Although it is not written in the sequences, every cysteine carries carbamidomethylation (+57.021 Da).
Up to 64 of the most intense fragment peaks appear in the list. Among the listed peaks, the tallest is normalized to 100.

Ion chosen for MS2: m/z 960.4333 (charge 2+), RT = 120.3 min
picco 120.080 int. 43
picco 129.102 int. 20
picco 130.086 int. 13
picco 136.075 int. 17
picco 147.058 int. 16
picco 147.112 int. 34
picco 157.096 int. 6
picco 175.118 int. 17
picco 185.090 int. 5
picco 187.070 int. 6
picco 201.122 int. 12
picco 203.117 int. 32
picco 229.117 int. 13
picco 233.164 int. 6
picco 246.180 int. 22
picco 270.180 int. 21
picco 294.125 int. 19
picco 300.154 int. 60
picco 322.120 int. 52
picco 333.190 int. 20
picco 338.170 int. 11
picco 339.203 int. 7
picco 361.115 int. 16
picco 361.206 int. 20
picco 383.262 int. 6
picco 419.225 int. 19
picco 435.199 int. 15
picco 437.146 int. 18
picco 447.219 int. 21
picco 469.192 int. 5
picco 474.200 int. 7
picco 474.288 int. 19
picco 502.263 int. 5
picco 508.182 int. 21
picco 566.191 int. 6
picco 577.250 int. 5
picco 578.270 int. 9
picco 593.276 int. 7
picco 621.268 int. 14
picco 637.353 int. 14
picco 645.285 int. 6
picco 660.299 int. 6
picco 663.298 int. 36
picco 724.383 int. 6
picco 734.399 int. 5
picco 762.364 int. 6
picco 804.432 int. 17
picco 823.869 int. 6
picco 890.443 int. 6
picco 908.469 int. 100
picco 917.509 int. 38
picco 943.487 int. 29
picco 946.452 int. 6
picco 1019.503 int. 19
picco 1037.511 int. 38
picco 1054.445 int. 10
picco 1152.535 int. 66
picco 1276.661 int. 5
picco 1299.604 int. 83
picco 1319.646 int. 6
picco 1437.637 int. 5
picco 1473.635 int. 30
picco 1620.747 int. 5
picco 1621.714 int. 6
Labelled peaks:
* 908.469 = y8+
* 1299.604 = y11+
* 1152.535 = y10+
* 120.080 = F immonium
* 1037.511 = y9+
* 663.298 = internal PSSYLD
* 147.112 = y1+
* 246.180 = y2+
* 361.206 = y3+
* 129.102 = y1-H2O+
* 1019.503 = y9-H2O+
* 474.288 = y4+
* 136.075 = Y immonium
* 637.353 = y5+
* 621.268 = b5+
* 130.086 = y1-NH3+
* 229.117 = internal DI
* 201.122 = internal DI-CO
* 593.276 = a5+
* 724.383 = y6+
* 157.096 = internal PS-CO
* 185.090 = internal PS
Best hit: [Carbamyl]-ADIFMFDEPSSYLDVK
Confidence in the match: 0.98
Mods: carbamylation on the N-terminus
Mass error: -7.2 ppm
Matched intensity: 50%
Protein match: ATP-binding cassette sub-family E member 1 (ABCE1, P61221)
Precursor neutral mass: 1918.852 Da
Order taken from the database: A1-M5, P9-S10

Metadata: Taxon: Homo sapiens. Recorded for this sample: run type: fraction series; strain: HEK293; material: cells; dose: 1 mg peptide; fraction: 01. The protease used was trypsin. The spectra were recorded with HCD fragmentation.